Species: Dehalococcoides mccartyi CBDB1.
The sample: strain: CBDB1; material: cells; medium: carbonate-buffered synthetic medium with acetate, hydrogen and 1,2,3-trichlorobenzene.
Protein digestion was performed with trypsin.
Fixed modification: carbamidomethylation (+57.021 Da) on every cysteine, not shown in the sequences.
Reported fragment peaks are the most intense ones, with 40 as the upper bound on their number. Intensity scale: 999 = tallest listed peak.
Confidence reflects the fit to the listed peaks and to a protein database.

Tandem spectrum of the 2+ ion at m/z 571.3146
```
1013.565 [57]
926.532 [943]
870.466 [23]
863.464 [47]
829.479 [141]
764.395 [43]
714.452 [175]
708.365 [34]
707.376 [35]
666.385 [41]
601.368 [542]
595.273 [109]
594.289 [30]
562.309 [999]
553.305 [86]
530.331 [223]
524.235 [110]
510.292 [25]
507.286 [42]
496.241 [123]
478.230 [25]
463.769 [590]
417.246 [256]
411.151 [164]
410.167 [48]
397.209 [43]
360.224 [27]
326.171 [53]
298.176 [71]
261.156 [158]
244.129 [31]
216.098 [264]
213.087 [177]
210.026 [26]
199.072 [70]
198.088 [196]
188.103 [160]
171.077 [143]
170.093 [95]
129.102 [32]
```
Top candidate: QSPDIALGVNK
Confidence in the match: 99%
PTMs: none
Monoisotopic mass: 1140.6139 Da
Mass error: +0.7 ppm
Share of listed intensity explained: 90%
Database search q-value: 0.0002
Protein's organism: Dehalococcoides mccartyi
Measured neutral mass: 1140.615 Da
Order not fixed by the main ion series: N10-K11
Interpreted peaks:
261.156 y(2)+
360.224 y(3)+
417.246 y(4)+
530.331 y(5)+
601.368 y(6)+
714.452 y(7)+
829.479 y(8)+
926.532 y(9)+
463.769 y(9)++
1013.565 y(10)+
507.286 y(10)++
216.098 b(2)+
129.102 y(1)-H2O+
244.129 y(2)-NH3+
198.088 b(2)-H2O+
199.072 b(2)-NH3+
410.167 b(4)-H2O+
411.151 b(4)-NH3+
524.235 b(5)-NH3+
594.289 b(6)-H2O+
595.273 b(6)-NH3+
707.376 b(7)-H2O+
764.395 b(8)-H2O+
863.464 b(9)-H2O+
188.103 a(2)+
562.309 precursor-H2O++
213.087 internal PD
326.171 internal PDI
397.209 internal PDIA
510.292 internal PDIAL